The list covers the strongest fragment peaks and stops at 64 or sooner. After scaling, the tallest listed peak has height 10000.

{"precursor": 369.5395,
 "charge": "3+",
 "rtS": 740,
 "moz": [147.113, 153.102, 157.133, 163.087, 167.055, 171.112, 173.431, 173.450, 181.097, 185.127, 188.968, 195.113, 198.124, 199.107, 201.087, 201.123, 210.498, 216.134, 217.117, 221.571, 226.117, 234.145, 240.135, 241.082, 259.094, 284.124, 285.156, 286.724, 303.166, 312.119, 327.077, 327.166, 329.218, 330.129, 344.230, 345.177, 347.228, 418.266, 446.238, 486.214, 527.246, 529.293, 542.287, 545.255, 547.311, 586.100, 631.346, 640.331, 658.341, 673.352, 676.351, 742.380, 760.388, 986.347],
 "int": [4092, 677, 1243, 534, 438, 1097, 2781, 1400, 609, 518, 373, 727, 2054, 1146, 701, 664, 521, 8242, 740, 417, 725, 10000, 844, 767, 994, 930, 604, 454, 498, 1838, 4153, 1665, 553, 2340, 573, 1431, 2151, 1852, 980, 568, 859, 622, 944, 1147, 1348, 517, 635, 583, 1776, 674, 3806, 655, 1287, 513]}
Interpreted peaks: 147.113 y1 | 234.145 y2 | 347.228 y3 | 418.266 y4 | 547.311 y5 | 676.351 y6 | 446.238 y8++ | 216.134 b2 | 303.166 b3 | 345.177 b6++ | 760.388 b7 | 217.117 y2-NH3 | 329.218 y3-H2O | 201.123 y4-NH3++ | 529.293 y5-H2O | 658.341 y6-H2O | 198.124 b2-H2O | 199.107 b2-NH3 | 285.156 b3-H2O | 542.287 b5-H2O | 742.380 b7-H2O | 157.133 int AI-CO | 185.127 int AI | 201.087 int EA | 241.082 int EE-H2O | 259.094 int EE | 312.119 int EEA-H2O | 330.129 int EEA | 344.230 int KSK
Peptide matches:
1. SKSKEEAISK [0.99]
Modifications: none
Calculated mass: 1105.5979 Da
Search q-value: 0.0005
Precursor neutral mass: 1105.597 Da
Stretches of unproven order: S1-K2

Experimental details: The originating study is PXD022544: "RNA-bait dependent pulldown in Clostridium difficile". Sample species: Clostridioides difficile 630. RNA-binding proteins of Clostridium difficile strain 630 were captured from cell lysate with biotinylated bait RNAs on streptavidin beads and identified by mass spectrometry. Experimental condition: strain: 630; material: cell lysate; extract: RNA-bait pull-down eluate (streptavidin beads). The enzyme used for digestion was trypsin. Instrument: Orbitrap Fusion (fragmentation by HCD).